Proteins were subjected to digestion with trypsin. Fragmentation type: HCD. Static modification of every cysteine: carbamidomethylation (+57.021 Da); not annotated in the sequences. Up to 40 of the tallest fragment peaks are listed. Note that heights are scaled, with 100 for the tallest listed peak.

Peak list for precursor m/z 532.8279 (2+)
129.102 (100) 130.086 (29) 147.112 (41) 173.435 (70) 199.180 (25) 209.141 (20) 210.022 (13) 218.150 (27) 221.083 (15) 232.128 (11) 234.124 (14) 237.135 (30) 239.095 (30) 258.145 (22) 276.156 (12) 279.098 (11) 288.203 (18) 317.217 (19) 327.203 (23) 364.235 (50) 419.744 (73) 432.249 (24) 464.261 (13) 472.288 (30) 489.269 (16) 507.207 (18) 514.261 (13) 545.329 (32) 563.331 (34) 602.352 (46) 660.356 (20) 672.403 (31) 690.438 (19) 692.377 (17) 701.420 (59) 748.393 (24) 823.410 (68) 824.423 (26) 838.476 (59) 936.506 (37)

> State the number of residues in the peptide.
Peptide length = 9 residues.

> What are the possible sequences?
1) LIHVLNVEK, very strong

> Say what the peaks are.
147.112: y1
276.156: y2
489.269: y4
602.352: y5
701.420: y6
838.476: y7
419.744: y7++
364.235: b3
690.438: b6
129.102: y1-H2O
130.086: y1-NH3
258.145: y2-H2O
199.180: a2
327.203: int(VLN)
464.261: int(HVLN)
Another precursor seems to contribute: KLYDIDVAK, 2+, precursor 532.80. Ions: y2 218.150, y3 317.217, y4 432.249, y5 545.329, y6 660.356, b6 748.393, y8 936.506